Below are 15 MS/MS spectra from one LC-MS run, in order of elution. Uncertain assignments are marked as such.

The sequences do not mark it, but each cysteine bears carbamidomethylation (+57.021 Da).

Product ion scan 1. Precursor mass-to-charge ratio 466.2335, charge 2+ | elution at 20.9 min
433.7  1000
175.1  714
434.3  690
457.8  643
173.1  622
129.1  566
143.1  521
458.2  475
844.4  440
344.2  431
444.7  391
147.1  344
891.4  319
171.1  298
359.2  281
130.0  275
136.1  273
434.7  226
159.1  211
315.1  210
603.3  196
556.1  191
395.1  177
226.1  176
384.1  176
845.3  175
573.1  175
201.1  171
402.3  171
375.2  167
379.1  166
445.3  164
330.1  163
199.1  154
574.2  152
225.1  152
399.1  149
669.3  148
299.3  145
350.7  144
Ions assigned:
175.1: y1+ +R
359.2: y3+ +LA
603.3: y5+ +ED
173.1: b1+ +[Carbamyl]-E
458.2: b3+ +RE
573.1: b4+ +D
379.1: b6++ +LA
556.1: b4-NH3+
669.3: b5-NH3+
Sequence: [Carbamyl]-EREDLAR [45%]
Observed mass: 930.452 Da

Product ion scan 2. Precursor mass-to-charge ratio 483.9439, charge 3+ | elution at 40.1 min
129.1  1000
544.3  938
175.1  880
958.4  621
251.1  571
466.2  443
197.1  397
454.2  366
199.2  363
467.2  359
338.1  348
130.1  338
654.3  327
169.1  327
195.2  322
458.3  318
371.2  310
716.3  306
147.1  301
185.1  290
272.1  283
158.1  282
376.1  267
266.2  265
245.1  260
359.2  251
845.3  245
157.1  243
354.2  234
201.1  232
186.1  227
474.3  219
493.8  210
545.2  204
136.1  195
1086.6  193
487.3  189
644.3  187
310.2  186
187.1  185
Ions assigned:
175.1: y1+ +R
359.2: y3+ +LA
487.3: y4+ +Q
544.3: y5+ +G
716.3: y7+ +GN[Deamidated]
845.3: y8+ +E
958.4: y9+ +L
1086.6: y10+ +K
454.2: b8++
157.1: y1-H2O+
158.1: y1-NH3+
474.3: b4-H2O+
199.2: a2+
545.2: y5+ iso1
Sequence: ILHKLEGN[Deamidated]GQLAR [95%]
Modifications: deamidation on N8
Elemental formula: C63H108N20O19
Calculated mass: 1448.8100 Da
Error: -0.1 ppm
Species: Escherichia coli
Observed mass: 1448.810 Da
Order taken from the database: I1-H3, G7-N8, L11-A12

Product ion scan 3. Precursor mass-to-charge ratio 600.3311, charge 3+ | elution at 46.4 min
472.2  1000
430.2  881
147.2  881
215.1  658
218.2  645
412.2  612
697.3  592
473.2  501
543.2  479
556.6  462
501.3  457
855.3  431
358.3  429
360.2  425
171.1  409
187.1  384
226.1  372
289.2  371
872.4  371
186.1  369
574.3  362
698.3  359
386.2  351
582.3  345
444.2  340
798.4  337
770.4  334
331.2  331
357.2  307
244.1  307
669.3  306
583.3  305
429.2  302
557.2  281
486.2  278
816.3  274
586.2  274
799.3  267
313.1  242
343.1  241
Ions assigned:
147.2: y1+ +K
218.2: y2+ +A
289.2: y3+ +A
360.2: y4+ +A
574.3: y6+ +TI
816.3: y8+ +EI
501.3: y10++ +GK
358.3: b3+ +[Carbamyl]-TGR
472.2: b4+ +N
697.3: b6+ +PQ
798.4: b7+ +T
855.3: b8+ +G
557.2: b10++ +KE
Sequence: [Carbamyl]-TGRNPQTGKEITIAAAK [80%]
Observed mass: 1797.971 Da

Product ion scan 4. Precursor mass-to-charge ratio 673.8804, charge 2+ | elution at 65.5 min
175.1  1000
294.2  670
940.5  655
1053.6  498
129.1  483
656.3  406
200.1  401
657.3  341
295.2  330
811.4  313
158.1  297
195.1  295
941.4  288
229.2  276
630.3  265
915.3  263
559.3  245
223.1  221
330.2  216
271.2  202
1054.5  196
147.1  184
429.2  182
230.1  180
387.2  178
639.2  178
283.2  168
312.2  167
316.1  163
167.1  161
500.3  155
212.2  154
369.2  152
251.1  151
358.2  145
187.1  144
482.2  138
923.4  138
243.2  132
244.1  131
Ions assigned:
147.1: y1+ +K
294.2: y2+ +F
200.1: b2+ +AK
429.2: b4+ +N[Deamidated]N
500.3: b5+ +A
656.3: b6+ +R
1053.6: b10+
129.1: y1-H2O+
482.2: b5-H2O+
639.2: b6-NH3+
1054.5: b10+ iso1
Sequence: AKN[Deamidated]NARLANVFK [40%]; or AKNN[Deamidated]ARLANVFK [30%]; or AKNNAR[Deamidated]LANVFK [20%]
Localization is not certain.
Species: Escherichia coli
Observed mass: 1345.746 Da

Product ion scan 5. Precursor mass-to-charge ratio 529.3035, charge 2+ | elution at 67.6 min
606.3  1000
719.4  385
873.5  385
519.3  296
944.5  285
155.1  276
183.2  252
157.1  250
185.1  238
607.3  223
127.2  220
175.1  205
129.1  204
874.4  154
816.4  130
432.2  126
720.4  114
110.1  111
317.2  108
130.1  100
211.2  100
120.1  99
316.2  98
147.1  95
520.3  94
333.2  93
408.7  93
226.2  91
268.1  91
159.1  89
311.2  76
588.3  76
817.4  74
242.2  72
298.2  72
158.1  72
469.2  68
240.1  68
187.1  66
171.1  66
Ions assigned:
175.1: y1+ +R
333.2: y3+ +SA
432.2: y4+ +V
519.3: y5+ +S
606.3: y6+ +S
719.4: y7+ +L
816.4: y8+ +P
408.7: y8++
873.5: y9+ +G
944.5: y10+ +A
185.1: b2+ +LA
242.2: b3+ +G
316.2: y3-NH3+
588.3: y6-H2O+
311.2: a4+
157.1: a2+ or y1-H2O+
607.3: y6+ iso1
720.4: y7+ iso1
817.4: y8+ iso1
874.4: y9+ iso1
Sequence: LAGPLSSVSAR [99%]
Modifications: none
Elemental formula: C45H80N14O15
Calculated mass: 1056.5928 Da
Error: -0.3 ppm
Observed mass: 1056.592 Da
Order taken from the database: S9-A10

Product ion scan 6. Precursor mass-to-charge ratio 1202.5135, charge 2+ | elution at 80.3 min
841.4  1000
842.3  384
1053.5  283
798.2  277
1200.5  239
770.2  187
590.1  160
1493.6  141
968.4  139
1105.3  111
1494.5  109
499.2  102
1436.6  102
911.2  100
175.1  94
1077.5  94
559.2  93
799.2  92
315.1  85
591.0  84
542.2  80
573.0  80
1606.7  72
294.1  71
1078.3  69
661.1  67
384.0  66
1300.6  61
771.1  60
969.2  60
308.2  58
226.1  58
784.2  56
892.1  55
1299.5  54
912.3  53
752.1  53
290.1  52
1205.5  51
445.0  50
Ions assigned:
175.1: y1+ +R
559.2: y5+
784.2: y7+ +PQ
841.4: y8+ +G
1053.5: y10+ +PD
1200.5: y11+ +F
1299.5: y12+ +V
1436.6: y13+ +H
1493.6: y14+ +G
1606.7: y15+ +L
315.1: b3+ +CGN[Ammonia-loss]
590.1: b5+ +CD
661.1: b6+ +A
798.2: b7+ +H
911.2: b8+ +L
968.4: b9+ +G
1105.3: b10+ +H
445.0: y4-NH3+
542.2: y5-NH3+
573.0: b5-NH3+
770.2: a7+
1077.5: a10+
799.2: b7+ iso1
842.3: y8+ iso1
912.3: b8+ iso1
969.2: b9+ iso1
1494.5: y14+ iso1
Sequence: CGN[Ammonia-loss]CDAHLGHVFPDGPQPTGER [70%]
Observed mass: 2403.012 Da

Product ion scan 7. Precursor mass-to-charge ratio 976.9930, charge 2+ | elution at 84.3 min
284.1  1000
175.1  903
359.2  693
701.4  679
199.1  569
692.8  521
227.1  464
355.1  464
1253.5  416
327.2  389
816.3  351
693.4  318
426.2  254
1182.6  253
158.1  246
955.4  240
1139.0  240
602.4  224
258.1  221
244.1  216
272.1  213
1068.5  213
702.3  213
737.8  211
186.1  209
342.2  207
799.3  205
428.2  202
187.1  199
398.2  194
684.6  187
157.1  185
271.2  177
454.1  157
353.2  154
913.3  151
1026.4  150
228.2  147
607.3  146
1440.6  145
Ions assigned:
175.1: y1+ +R
359.2: y3+ +AI
602.4: y5+ +NE
701.4: y6+ +V
816.3: y7+ +D
607.3: y10++ +QLR
692.8: y12++ +NG
227.1: b2+ +PE
284.1: b3+ +G
355.1: b4+ +A
454.1: b5+ +V
157.1: y1-H2O+
158.1: y1-NH3+
271.2: y2-NH3+
342.2: y3-NH3+
799.3: y7-NH3+
199.1: a2+
327.2: a4+
426.2: a5+
702.3: y6+ iso1
Sequence: PEGAVDNGQLRDVNEAIR [99%]
Modifications: none
Elemental formula: C80H133N27O30
Calculated mass: 1951.9712 Da
Error: +0.1 ppm
Species: Escherichia coli
Observed mass: 1951.971 Da
Order taken from the database: P1-E2, N7-G8, Q9-R11, N14-E15, A16-I17

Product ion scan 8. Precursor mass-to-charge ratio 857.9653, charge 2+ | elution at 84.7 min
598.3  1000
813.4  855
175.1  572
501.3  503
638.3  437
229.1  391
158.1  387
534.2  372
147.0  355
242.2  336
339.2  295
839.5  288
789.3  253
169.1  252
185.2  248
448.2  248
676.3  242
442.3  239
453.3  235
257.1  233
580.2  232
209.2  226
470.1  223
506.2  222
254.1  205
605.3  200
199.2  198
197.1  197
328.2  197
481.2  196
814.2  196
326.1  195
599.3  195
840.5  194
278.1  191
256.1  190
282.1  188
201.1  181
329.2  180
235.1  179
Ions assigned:
147.0: y1+ +K
501.3: y5+
598.3: y6+ +P
813.4: y8+ +SQ
158.1: b2+ +[Carbamyl]-GG
229.1: b3+ +A
326.1: b4+ +P
534.2: b6+ +AH
605.3: b7+ +A
676.3: b8+ +A
789.3: b9+ +L
242.2: y2-H2O+
201.1: a3+
506.2: a6+
599.3: y6+ iso1
814.2: y8+ iso1
Sequence: [Carbamyl]-GGAPAHAALLSQPPGSLK [90%]
Modifications: carbamylation on the N-terminus
Elemental formula: C75H123N23O23
Calculated mass: 1713.9162 Da
Error: -0.1 ppm
Species: Escherichia coli
Observed mass: 1713.916 Da
Order taken from the database: G1-G2, A5-H6, S11-Q12, P14-L17

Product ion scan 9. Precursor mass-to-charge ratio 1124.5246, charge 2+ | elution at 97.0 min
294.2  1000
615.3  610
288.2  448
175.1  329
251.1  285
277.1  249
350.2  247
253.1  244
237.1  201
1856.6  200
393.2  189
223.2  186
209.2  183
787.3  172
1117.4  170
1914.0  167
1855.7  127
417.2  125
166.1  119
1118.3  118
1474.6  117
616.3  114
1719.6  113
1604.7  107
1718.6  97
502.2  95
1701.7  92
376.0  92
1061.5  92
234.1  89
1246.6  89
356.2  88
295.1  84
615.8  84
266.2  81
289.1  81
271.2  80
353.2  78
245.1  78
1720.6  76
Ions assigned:
175.1: y1+ +R
288.2: y2+ +I
417.2: y3+ +E
615.3: y5+ +VV
787.3: y7+ +GD
1117.4: y10+ +CGI
1246.6: y11+ +E
1474.6: y13+ +NN
1718.6: y15+ +DE
1855.7: y16+ +H
294.2: b2+ +[Carbamyl]-LH
393.2: b3+ +V
271.2: y2-NH3+
1701.7: y15-NH3+
266.2: a2+
502.2: a4+
1118.3: y10+ iso1
1719.6: y15+ iso1
Sequence: [Carbamyl]-LHVHDENNECGIGDVVEIR [80%]
Observed mass: 2247.035 Da

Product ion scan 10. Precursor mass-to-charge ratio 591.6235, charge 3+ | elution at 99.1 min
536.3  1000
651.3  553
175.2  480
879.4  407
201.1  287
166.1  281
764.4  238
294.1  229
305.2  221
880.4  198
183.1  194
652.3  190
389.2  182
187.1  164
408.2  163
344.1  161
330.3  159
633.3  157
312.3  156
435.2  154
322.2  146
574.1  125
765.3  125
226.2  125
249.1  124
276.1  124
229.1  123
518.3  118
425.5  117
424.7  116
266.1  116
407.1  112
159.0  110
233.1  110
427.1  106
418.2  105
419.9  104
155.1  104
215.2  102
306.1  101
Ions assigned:
175.2: y1+ +R
322.2: y2+ +F
435.2: y3+ +L
536.3: y4+ +T
764.4: y6+ +ID
879.4: y7+ +D
166.1: b1+ +[Formyl]-H
294.1: b2+ +Q
408.2: b3+ +N
305.2: y2-NH3+
418.2: y3-NH3+
276.1: b2-H2O+
389.2: b7-H2O++
266.1: a2+ or b7+++
518.3: b4-H2O+ or y4-H2O+
633.3: y5-H2O+ or b5-H2O+
651.3: b5+ or y5+
765.3: y6+ iso1
880.4: y7+ iso1
Sequence: [Formyl]-HQNKDGSVDIDTLFR [85%]
Modifications: formylation on the N-terminus
Elemental formula: C75H117N23O27
Calculated mass: 1771.8489 Da
Error: -0.1 ppm
Species: Escherichia coli
Observed mass: 1771.849 Da
Order taken from the database: K4-V8, I10-D11

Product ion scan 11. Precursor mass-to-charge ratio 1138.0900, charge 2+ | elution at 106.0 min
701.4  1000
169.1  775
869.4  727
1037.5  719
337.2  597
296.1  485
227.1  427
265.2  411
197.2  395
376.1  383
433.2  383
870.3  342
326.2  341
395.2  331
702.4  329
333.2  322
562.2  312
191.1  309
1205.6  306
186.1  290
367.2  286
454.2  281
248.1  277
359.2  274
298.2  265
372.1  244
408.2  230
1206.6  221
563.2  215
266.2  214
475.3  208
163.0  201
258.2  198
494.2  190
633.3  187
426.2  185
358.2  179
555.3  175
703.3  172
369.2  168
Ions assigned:
475.3: y4+
701.4: y6+ +PE
869.4: y8+ +PA
1037.5: y10+ +PA
555.3: y11++ +A
1205.6: y12+ +P
191.1: b1+ +[Carbamyl]-F
433.2: b4+ +GQG
562.2: b5+ +E
633.3: b6+ +A
163.0: a1+
248.1: b2+ or y2+
358.2: y3-H2O+ or b3-H2O+
359.2: y3-NH3+ or b3-NH3+
376.1: b3+ or y3+
702.4: y6+ iso1
870.3: y8+ iso1
1206.6: y12+ iso1
Sequence: [Carbamyl]-FGQGEAAPVVAPAPAPAPEVQTK [80%]
Observed mass: 2274.165 Da

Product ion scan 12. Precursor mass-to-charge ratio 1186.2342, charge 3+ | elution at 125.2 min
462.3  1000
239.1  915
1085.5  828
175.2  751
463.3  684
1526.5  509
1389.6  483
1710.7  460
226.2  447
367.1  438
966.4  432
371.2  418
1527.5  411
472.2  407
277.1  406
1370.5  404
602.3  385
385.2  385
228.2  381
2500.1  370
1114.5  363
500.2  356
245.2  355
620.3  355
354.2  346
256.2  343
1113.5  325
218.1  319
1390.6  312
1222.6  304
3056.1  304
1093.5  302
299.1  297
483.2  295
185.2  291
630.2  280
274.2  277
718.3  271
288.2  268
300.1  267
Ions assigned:
175.2: y1+ +R
288.2: y2+ +L
245.2: y4++ +SN
620.3: y5+ +M
1370.5: y11+
1526.5: y13+ +GV
1710.7: y15+ +AL
256.2: b2+ +VR
371.2: b3+ +D
500.2: b4+ +E
718.3: b6+ +FA
966.4: b8+ +TF
1113.5: b9+ +F
1093.5: b19++
385.2: y3-NH3+
602.3: y5-H2O+
239.1: b2-NH3+
354.2: b3-NH3+
483.2: b4-NH3+
630.2: b5-NH3+
1389.6: b11-NH3+
228.2: a2+
472.2: y4-NH3+ or a4+
1222.6: y21++ or a10+
1390.6: b11-NH3+ iso1
1527.5: y13+ iso1
Sequence: VRDEFATFFHRPQTLALGVCNGCQMMSNLR with an M+1 precursor [90%]
Modifications: only the fixed ones
Elemental formula: C152H239N47O44S4
Calculated mass: 3554.6792 Da
Species: Escherichia coli
Observed mass: 3555.681 Da (M+1 peak)
Order taken from the database: V1-R2, F5-A6, T7-F8, H10-L15, A16-L17, G18-V19, C20-M25, S27-N28

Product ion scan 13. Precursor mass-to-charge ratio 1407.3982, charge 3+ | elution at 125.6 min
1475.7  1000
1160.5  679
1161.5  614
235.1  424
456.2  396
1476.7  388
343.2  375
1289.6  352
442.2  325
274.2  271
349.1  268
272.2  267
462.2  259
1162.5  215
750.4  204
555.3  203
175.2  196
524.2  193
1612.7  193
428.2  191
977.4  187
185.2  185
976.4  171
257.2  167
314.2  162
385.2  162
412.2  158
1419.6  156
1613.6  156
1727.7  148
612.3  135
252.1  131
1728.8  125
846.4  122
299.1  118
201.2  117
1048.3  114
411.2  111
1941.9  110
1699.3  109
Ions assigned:
175.2: y1+ +R
274.2: y2+ +V
750.4: y6+
976.4: y8+ +PE
1160.5: y10+ +PS
1289.6: y11+ +E
1475.7: y13+ +GE
1612.7: y14+ +H
185.2: b2+ +IA
314.2: b3+ +E
385.2: b4+ +A
456.2: b5+ +A
555.3: b6+ +V
257.2: y2-NH3+
428.2: a5+
1161.5: y10+ iso1
1476.7: y13+ iso1
1613.6: y14+ iso1
Sequence: IAEAAVVGIPHNIKGQAIYAYVTLNHGEEPSPELYAEVR with an M+1 precursor [45%]; or IAEAAVVGIPHNIKGQAIYAYVTLN[Deamidated]HGEEPSPELYAEVR [40%]
The extra dalton could be deamidation or an isotope peak.
Species: Escherichia coli
Observed mass: 4219.173 Da (M+1 peak)

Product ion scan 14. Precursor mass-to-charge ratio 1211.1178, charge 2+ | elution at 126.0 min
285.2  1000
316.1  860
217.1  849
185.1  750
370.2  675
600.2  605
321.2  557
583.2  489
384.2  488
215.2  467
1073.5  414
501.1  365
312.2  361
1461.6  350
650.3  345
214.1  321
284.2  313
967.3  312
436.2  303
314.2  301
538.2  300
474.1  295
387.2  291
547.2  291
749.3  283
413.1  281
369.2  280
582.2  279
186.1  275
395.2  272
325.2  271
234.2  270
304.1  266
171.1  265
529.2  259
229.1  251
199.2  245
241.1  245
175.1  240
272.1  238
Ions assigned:
234.2: y2+ +SK
321.2: y3+ +S
436.2: y4+ +D
650.3: y6+ +LT
749.3: y7+ +V
217.1: b2+ +TD
316.1: b3+ +V
529.2: b5+ +VN
600.2: b6+ +A
304.1: y3-NH3+
199.2: b2-H2O+
582.2: b6-H2O+
583.2: b6-NH3+
387.2: a4+
Sequence: TDVVNAVLEKECEAIVLTDSSK with an M+1 precursor [90%]
Modifications: only the fixed ones
Elemental formula: C102H174N26O39S
Calculated mass: 2419.2152 Da
Species: Escherichia coli
Observed mass: 2420.221 Da (M+1 peak)
Order taken from the database: T1-D2, V4-N5, V7-I15, L17-T18, S21-K22

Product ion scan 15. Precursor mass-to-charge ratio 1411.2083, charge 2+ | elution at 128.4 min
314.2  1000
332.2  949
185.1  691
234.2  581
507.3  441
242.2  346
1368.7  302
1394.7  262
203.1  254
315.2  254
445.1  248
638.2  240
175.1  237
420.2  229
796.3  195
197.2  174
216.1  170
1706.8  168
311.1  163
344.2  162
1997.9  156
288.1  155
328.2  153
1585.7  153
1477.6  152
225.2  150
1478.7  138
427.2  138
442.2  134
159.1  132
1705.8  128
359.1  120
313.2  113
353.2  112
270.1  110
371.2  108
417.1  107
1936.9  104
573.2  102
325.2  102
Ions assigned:
234.2: y2+ +SK
420.2: y4+ +SV
507.3: y5+ +S
638.2: y6+ +M
796.3: y8+ +SA
1477.6: y14+
1705.8: y16+ +LD
203.1: b2+ +TT
332.2: b3+ +E
445.1: b4+ +I
573.2: b5+ +Q
216.1: y2-H2O+
185.1: b2-H2O+
314.2: b3-H2O+
427.2: b4-H2O+
175.1: a2+
417.1: a4+
1478.7: y14+ iso1
1706.8: y16+ iso1
Sequence: TTEIQAQLDDLDRLNNALSAMSSVSK with an M+1 precursor [90%]
Modifications: none
Elemental formula: C116H198N34O45S
Calculated mass: 2819.3971 Da
Species: Escherichia coli
Observed mass: 2820.402 Da (M+1 peak)
Order taken from the database: A6-D10, L11-D12, R13-L18, S19-A20, S23-V24, S25-K26

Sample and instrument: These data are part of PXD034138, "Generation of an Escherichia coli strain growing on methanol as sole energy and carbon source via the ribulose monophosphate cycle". Species: Escherichia coli. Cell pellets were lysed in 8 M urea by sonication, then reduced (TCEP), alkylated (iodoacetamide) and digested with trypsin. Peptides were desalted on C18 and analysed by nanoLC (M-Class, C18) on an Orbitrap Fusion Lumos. Recorded for this sample: material: cells. Proteins were proteolysed with trypsin. Instrument = Orbitrap Fusion Lumos. Fragment tolerance: 0.5 m/z.